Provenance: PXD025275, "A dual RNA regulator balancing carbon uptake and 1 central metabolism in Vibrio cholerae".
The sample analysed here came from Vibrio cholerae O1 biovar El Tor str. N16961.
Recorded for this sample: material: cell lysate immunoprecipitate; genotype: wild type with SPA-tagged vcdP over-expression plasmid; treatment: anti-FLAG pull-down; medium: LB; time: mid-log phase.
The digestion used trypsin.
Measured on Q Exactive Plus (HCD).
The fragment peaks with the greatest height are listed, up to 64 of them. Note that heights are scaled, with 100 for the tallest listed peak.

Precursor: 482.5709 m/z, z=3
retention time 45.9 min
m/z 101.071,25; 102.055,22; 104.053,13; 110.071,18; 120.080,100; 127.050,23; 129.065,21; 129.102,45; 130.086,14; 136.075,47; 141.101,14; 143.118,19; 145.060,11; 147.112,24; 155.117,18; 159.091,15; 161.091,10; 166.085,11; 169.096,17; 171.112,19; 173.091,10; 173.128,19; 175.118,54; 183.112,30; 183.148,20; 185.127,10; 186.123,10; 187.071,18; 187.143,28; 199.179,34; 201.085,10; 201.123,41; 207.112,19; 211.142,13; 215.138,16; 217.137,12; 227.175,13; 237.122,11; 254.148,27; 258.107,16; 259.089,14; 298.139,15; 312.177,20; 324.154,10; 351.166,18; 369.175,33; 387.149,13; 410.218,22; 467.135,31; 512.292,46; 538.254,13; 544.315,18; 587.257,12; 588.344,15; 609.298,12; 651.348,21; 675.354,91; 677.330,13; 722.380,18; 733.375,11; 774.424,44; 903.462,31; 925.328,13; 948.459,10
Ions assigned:
- y1 +R, 175.118
- y2 +H, 312.177
- y4 +SI, 512.292
- y5 +Y, 675.354
- y6 +V, 774.424
- y7 +E, 903.462
- a2, 145.060
- GAE internal, 258.107
- GAEE internal, 387.149
- Imm-E, 102.055
- Imm-H, 110.071
- Imm-Y, 136.075
Candidate: GDIGAEEVYSIHR (0.99)
Modifications: none
Molecular formula: C62H96N18O22
Monoisotopic mass: 1444.6947 Da
Mass error: -2.6 ppm
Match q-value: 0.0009
Protein's organism: Vibrio cholerae
Residues the ladder does not order: G1-E6, S10-I11